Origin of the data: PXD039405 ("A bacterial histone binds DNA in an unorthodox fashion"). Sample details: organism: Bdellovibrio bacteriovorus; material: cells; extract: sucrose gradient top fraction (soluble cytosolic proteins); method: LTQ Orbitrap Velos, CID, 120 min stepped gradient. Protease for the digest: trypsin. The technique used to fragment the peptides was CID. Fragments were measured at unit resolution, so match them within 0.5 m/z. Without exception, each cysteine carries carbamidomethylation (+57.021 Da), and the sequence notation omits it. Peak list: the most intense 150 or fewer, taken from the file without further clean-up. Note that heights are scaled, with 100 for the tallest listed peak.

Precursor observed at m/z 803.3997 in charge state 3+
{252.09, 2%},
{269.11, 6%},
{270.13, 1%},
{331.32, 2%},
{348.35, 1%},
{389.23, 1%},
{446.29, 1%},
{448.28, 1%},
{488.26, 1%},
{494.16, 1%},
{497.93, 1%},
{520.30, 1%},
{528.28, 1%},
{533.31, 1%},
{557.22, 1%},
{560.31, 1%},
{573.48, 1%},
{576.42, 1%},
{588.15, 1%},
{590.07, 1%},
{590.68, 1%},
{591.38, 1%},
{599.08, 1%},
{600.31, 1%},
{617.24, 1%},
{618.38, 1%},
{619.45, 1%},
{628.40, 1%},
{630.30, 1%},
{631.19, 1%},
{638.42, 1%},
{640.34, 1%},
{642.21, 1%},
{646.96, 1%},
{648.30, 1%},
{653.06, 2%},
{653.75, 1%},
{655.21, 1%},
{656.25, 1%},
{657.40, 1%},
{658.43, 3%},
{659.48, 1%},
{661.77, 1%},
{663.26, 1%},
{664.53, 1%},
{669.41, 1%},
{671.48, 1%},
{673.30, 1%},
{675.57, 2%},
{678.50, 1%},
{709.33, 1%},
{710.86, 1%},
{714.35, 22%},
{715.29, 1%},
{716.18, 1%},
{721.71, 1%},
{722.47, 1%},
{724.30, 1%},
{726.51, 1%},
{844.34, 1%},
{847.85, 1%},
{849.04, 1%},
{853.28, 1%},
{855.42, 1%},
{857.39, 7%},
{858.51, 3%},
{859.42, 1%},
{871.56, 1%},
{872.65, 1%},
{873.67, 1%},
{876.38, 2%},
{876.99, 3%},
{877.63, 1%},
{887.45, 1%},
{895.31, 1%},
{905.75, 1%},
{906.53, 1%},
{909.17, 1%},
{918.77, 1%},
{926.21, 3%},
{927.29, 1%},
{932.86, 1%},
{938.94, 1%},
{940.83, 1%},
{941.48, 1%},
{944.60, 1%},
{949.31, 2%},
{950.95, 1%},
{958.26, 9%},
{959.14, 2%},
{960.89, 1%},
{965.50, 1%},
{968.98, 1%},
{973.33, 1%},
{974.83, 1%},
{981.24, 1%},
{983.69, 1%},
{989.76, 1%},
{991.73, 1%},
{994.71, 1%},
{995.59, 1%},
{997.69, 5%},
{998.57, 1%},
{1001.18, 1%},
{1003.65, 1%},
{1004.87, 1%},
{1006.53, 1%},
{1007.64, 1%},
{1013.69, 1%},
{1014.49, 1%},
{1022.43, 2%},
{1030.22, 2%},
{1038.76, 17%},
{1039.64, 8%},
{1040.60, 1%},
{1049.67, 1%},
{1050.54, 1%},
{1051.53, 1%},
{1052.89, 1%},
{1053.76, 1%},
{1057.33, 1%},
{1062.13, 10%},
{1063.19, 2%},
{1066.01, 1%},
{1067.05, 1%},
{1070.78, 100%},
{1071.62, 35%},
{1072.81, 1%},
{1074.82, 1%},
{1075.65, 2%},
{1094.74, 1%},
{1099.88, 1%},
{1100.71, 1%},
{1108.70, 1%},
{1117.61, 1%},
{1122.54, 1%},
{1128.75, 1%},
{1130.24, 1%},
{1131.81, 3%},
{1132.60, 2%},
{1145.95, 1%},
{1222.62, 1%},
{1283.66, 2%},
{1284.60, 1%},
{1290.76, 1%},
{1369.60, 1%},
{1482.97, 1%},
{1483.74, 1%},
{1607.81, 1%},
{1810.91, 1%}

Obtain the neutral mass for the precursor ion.
2407.177 Da. Working: subtract the proton mass 1.00728 from the m/z, then multiply by 3.

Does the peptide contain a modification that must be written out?
Yes, the peptide has oxidation on M10.

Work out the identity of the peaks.
m/z 857.39: y8
m/z 876.38: y16^2+
m/z 958.26: y17^2+
m/z 1070.78: y19^2+
m/z 269.11: b2
m/z 714.35: b6
m/z 1131.81: b20^2+
m/z 715.29: b6 13C
m/z 858.51: y8 13C

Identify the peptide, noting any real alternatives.
1. MHPQYGLVIM[Oxidation]NNHPNISDAIK (99%)

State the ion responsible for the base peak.
Assignment for m/z 1070.78: y19^2+, i.e. the last 19 residues (PQYGLVIMNNHPNISDAIK), charge 2+.

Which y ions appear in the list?
y8, y16, y17 and y19.

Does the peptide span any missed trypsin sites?
Zero missed sites.